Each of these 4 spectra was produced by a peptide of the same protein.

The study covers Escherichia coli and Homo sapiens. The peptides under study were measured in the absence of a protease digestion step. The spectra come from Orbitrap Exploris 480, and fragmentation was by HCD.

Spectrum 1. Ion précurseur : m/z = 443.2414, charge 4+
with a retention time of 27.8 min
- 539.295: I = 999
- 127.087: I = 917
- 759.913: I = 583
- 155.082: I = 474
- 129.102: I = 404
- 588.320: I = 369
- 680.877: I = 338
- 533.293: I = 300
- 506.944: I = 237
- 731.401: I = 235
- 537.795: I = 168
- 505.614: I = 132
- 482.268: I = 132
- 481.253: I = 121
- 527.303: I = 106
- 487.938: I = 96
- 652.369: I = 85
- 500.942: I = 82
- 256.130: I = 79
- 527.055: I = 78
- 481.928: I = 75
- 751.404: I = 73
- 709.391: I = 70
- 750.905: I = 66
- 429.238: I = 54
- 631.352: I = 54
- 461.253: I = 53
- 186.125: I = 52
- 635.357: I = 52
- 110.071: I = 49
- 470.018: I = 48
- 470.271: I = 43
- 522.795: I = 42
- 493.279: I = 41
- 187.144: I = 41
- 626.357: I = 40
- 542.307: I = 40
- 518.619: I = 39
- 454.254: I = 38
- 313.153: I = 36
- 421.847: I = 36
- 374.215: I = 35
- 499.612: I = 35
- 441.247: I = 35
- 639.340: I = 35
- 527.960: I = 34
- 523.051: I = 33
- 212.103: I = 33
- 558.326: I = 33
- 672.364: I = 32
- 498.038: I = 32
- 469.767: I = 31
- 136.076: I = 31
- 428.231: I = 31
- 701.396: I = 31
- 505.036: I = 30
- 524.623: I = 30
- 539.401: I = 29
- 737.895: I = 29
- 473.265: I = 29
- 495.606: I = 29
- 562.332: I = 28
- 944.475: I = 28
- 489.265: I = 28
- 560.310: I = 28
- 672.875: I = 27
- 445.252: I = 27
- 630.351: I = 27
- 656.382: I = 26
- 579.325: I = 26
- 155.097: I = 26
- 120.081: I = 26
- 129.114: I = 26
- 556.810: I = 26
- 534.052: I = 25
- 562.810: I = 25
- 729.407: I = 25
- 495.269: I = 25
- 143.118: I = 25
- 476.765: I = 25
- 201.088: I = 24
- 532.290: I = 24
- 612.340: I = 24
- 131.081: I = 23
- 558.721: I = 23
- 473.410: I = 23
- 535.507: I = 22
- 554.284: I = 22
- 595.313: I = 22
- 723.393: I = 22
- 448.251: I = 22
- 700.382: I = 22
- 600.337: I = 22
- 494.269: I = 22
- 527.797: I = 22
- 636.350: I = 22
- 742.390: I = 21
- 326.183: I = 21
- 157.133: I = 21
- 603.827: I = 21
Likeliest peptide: GPPGTGKTLCARAVANRT
Confidence: 99%
Annotated peaks:
y16(3+)	539.295
a2	127.087
y15(2+)	759.913
b2	155.082
y11(2+)	588.320
y13(2+)	680.877
y15(3+)	506.944
y14(2+)	731.401
y10(2+)	537.795
y9(2+)	481.253
y14(3+)	487.938
y12(2+)	652.369
int PGT	256.130
y15-NH3(2+)	751.404
y15-H2O(2+)	750.905
y6	631.352
int GK	186.125
y5-H2O	542.307
y13(3+)	454.254
int PGTG	313.153
int PGTGK	441.247
y13-NH3(2+)	672.364
y9-NH3	944.475
y5	560.310
imm R	129.114

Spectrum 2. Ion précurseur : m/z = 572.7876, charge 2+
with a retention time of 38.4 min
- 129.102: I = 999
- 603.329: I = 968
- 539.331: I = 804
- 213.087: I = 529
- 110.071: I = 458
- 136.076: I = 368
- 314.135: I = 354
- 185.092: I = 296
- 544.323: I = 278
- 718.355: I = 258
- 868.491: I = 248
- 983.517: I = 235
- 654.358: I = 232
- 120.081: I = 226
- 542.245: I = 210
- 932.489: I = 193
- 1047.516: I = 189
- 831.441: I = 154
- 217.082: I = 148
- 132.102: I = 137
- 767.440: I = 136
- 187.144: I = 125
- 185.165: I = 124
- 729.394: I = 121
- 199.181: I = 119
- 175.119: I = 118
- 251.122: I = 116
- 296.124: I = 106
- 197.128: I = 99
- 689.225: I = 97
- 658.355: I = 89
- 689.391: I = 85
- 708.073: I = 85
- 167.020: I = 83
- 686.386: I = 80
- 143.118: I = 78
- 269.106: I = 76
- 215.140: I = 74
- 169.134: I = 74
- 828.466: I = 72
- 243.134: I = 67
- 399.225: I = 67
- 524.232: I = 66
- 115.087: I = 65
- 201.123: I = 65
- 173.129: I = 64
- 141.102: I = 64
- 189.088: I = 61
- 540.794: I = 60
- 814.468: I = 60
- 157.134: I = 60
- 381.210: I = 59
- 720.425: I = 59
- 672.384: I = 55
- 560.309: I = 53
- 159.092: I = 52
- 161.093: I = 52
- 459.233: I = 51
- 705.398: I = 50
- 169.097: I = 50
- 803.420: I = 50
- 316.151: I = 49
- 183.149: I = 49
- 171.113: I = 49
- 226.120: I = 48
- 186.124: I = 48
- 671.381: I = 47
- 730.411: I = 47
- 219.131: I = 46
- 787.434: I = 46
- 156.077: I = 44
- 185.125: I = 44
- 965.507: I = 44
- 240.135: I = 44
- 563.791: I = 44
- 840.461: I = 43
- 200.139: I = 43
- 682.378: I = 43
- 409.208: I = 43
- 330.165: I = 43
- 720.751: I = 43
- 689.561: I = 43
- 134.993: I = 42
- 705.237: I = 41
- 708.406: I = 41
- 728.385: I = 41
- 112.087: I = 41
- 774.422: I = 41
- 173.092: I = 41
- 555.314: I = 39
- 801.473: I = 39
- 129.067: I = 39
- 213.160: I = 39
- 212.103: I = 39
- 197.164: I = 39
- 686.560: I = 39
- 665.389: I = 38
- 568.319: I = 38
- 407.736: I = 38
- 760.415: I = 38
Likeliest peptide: PDTLDPALM(ox)R
Confidence: 99%
Annotated peaks:
y5	603.329
y5-CH4SO	539.331
b2	213.087
b3	314.135
a2	185.092
y6	718.355
y8-CH4SO	868.491
y9-CH4SO	983.517
y6-CH4SO	654.358
b5	542.245
y8	932.489
y9	1047.516
y7	831.441
y7-CH4SO	767.440
y1	175.119
b3-H2O	296.124
b5-H2O	524.232
b4-H2O	409.208
int DTL	330.165
imm R-NH3	112.087

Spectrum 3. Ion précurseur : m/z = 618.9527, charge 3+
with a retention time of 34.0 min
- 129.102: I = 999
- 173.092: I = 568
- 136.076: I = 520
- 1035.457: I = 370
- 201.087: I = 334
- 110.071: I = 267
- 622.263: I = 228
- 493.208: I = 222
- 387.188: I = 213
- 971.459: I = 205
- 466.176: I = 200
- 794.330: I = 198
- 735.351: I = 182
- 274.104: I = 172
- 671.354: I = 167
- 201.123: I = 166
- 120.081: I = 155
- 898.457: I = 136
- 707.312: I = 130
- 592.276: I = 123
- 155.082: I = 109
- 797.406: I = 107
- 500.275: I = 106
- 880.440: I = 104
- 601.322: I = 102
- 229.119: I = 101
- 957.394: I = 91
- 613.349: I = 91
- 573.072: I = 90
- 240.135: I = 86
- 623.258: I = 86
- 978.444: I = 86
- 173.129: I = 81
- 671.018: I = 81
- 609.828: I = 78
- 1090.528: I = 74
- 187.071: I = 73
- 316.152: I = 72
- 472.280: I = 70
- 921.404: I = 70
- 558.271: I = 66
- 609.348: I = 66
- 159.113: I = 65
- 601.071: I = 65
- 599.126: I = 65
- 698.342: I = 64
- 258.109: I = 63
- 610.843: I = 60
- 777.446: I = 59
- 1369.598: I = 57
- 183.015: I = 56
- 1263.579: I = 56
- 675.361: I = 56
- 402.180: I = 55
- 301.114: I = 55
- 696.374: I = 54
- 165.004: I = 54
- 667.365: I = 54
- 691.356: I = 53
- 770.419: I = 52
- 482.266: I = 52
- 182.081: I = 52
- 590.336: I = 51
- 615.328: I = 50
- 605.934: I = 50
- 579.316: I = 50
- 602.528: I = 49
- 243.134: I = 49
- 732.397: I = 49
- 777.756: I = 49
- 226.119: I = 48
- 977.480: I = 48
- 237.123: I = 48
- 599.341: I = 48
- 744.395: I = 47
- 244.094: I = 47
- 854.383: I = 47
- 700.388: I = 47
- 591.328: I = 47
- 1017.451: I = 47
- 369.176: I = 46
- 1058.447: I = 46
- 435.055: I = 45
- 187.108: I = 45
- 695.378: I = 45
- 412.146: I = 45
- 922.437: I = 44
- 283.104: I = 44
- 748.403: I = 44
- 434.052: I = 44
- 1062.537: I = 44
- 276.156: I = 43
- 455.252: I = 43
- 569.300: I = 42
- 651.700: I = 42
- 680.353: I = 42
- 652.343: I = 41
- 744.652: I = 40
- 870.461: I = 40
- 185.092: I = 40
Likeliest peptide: VEEKPDVTYSDVGGCKE
Confidence: 99%
Annotated peaks:
imm Y	136.076
y5	493.208
int EEK	387.188
y8	794.330
a2	201.123
b8	898.457
y7	707.312
y6	592.276
b7	797.406
b8-H2O	880.440
b2	229.119
y9	957.394
int DVT	316.152
b6	698.342
y13	1369.598
b11	1263.579
int EEK-H2O	369.176
y10	1058.447
y2	276.156
a8	870.461

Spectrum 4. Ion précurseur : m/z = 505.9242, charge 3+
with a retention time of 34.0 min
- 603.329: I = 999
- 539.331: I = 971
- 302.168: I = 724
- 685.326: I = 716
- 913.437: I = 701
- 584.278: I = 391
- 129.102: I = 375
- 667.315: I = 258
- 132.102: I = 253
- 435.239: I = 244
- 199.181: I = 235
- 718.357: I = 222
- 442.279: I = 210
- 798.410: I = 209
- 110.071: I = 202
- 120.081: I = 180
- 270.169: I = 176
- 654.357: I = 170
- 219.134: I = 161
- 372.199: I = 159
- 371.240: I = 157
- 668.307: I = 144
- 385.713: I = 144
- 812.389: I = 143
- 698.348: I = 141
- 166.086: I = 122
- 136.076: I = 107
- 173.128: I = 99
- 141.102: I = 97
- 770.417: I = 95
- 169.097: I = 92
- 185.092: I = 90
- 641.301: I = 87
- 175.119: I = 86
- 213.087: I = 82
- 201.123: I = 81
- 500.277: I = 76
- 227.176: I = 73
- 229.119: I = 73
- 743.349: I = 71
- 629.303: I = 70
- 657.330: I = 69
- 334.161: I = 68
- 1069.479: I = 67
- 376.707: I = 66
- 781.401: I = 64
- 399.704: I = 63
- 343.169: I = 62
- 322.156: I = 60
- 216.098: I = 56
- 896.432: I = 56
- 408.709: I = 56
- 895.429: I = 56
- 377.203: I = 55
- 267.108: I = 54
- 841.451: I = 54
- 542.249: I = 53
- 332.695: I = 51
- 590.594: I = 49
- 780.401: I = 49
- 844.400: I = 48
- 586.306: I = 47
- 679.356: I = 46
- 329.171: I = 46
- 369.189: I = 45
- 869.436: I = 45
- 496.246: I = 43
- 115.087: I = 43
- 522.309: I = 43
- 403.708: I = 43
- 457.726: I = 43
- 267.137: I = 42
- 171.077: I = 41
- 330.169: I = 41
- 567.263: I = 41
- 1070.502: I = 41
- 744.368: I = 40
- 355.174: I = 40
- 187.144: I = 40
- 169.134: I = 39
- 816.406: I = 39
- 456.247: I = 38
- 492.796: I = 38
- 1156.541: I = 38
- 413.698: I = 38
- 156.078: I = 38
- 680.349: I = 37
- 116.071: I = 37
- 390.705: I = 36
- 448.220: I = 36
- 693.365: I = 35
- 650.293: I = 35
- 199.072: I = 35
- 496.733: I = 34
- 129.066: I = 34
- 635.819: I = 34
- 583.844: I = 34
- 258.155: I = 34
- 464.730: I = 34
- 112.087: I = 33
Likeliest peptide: TNRPDTLDPALM(ox)R
Confidence: 99%
Annotated peaks:
y5	603.329
y5-CH4SO	539.331
y5(2+)	302.168
b6	685.326
b8	913.437
b5	584.278
b6-H2O	667.315
y3	435.239
y6	718.357
y4-CH4SO	442.279
b7	798.410
y5-CH4SO(2+)	270.169
y6-CH4SO	654.357
b3	372.199
y3-CH4SO	371.240
int PA-CO	141.102
a7	770.417
int PA	169.097
int PD-CO	185.092
y1	175.119
int PD	213.087
int LD-CO	201.123
int LD	229.119
a6	657.330
b6-H2O(2+)	334.161
b6(2+)	343.169
y2	322.156
b2	216.098
b8-H2O+i	896.432
b8-H2O	895.429
int PDTLD	542.249
b7-H2O	780.401
y5-NH3	586.306
int RPD	369.189
int DTL	330.169
b3-NH3	355.174
b7-H2O(2+)	390.705
b8-H2O(2+)	448.220
b2-NH3	199.072
y2-CH4SO	258.155
imm R-NH3	112.087

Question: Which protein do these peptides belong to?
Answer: 26S proteasome regulatory subunit 7 (PSMC2, P35998, Homo sapiens).

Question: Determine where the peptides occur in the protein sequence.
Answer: VEEKPDVTYSDVGGCKE (166-182), GPPGTGKTLCARAVANRT (216-233), TNRPDTLDPALMR (321-333), PDTLDPALMR (324-333).

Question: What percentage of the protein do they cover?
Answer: Coverage = 48/433 residues = 11%.